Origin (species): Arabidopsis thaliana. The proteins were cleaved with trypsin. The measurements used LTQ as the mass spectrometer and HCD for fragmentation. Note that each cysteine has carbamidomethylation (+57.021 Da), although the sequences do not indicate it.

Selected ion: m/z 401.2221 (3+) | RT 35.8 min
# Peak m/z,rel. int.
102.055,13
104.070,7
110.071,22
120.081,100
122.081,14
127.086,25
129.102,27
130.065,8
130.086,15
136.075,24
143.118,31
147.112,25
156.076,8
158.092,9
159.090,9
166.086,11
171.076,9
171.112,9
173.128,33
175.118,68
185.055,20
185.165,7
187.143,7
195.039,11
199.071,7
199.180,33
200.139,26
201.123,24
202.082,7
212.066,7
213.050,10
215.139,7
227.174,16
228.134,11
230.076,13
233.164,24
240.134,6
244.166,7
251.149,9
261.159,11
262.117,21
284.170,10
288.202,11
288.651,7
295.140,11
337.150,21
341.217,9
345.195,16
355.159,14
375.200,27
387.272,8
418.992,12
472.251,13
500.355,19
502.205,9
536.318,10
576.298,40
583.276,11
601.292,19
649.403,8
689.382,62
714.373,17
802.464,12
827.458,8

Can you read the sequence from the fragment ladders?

Given a precursor m/z of 401.2221 and a charge of 3+, the neutral mass equals 1200.644 Da.

The y ladder begins at 19.018 (water plus a proton) and is read from the C-terminus:
y1 147.112: +128.094 = K
y2 284.170: +137.058 = H
y4 472.251: +188.081 = perhaps G + M, or S + T (order unknown)
y5 601.292: +129.041 = E
y6 714.373: +113.081 = L/I
y7 827.458: +113.085 = L/I
What remains between the final y ion and the whole peptide (MH+)? 374.19 = a gap, not read here

b series, reading in from the N-terminus, initial value a proton (1.007):
b2 261.159: +260.152 = perhaps F + L/I (order unknown)
b3 375.200: +114.041 = N

The steps fix <gap 260.152>NLLE<gap 188.081>HK, where a mass stands for residues that they leave open. L is written for L/I.

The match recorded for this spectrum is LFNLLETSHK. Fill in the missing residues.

260.152: LF, 260.152 by calculation
188.081: TS, 188.080 by calculation
Total: 1200.650 Da calculated, 1200.644 Da from the precursor.

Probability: 99%
Assigned peaks: Imm-E = 102.055, Imm-H = 110.071, Imm-F = 120.081, y1-H2O = 129.102, y1-NH3 = 130.086, y1 = 147.112, a2 = 233.164, b2 = 261.159, y2 = 284.170, NLL internal = 341.217, b3 = 375.200, y4 = 472.251, y5-H2O = 583.276, y5 = 601.292, y6 = 714.373, y7 = 827.458